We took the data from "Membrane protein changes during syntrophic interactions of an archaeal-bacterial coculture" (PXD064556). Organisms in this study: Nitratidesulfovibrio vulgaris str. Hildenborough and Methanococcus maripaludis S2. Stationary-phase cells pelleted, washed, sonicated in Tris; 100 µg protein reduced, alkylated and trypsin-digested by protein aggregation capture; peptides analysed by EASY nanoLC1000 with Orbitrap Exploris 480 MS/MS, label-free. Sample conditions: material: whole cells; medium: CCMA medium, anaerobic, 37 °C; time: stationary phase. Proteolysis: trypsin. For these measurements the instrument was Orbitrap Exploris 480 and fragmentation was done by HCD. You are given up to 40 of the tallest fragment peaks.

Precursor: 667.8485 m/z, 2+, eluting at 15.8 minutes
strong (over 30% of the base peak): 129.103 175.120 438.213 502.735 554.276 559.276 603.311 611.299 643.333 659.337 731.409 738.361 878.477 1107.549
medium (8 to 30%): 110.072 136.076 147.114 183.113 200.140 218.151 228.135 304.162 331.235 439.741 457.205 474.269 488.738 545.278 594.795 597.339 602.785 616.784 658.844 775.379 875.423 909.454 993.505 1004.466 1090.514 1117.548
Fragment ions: y_1 175.120 | a_2 200.140 | b_2 228.135 | y_2 304.162 | y_7++ 439.741 | b_4 457.205 | y_4 474.269 | y_8-NH3++ 488.738 | y_9-H2O++ 545.278 | y_9++ 554.276 | y_10-NH3++ 602.785 | y_5 603.311 | y_10++ 611.299 | y_6 731.409 | y_7 878.477 | y_8 993.505 | y_9-NH3 1090.514 | y_9 1107.549
First choice: LNNDFKEAVER
Match probability: 90%
Lower-ranked matches: nothing close
Mods: none
Precursor mass error: +14.8 ppm
Bond coverage: 9 of 10
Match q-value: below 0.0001
Protein: Bacterial extracellular solute-binding protein, family 3 (DVU_3139, Q726G9)
Location: 145-155
Taxon: Nitratidesulfovibrio vulgaris
Precursor neutral mass: 1333.682 Da
Residues whose order the peaks leave open: A8-V9